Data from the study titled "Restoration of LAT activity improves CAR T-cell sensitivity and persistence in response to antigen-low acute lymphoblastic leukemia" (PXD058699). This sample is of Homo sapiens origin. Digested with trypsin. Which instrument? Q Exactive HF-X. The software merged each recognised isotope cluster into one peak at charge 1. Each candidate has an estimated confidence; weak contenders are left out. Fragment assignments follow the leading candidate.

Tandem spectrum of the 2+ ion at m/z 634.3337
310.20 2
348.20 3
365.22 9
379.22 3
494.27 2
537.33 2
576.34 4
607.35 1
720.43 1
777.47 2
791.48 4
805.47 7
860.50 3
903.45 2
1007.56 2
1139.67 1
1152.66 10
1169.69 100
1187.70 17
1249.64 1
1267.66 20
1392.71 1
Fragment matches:
| m/z | ion |
|---|---|
| 310.20 | b2 |
| 348.20 | y3-NH3 |
| 365.22 | y3 |
| 379.22 | b3-H3PO4 |
| 494.27 | y4 |
| 607.35 | y5 |
| 720.43 | y6 |
| 791.48 | y7 |
| 805.47 | b7-H3PO4 |
| 860.50 | y8-H3PO4 |
| 903.45 | b7 |
| 1007.56 | y9-H3PO4 |
| 1267.66 | parent |
Proposed sequence: R[Label:13C(6)]FS[Phospho]ALLEPSR[Label:13C(6)]
Conf.: confident
Modifications: a heavy SILAC label on R1, phosphorylation on S3 and a heavy SILAC label on R10 | Molecular formula: C40[13C]12H87N16O18P | Precursor error: +0.3 ppm | Matched intensity: 30% | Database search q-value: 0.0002 | Protein: Microtubule-associated serine/threonine-protein kinase 1 (MAST1, Q9Y2H9) | Protein positions: 797-806 | Species: Homo sapiens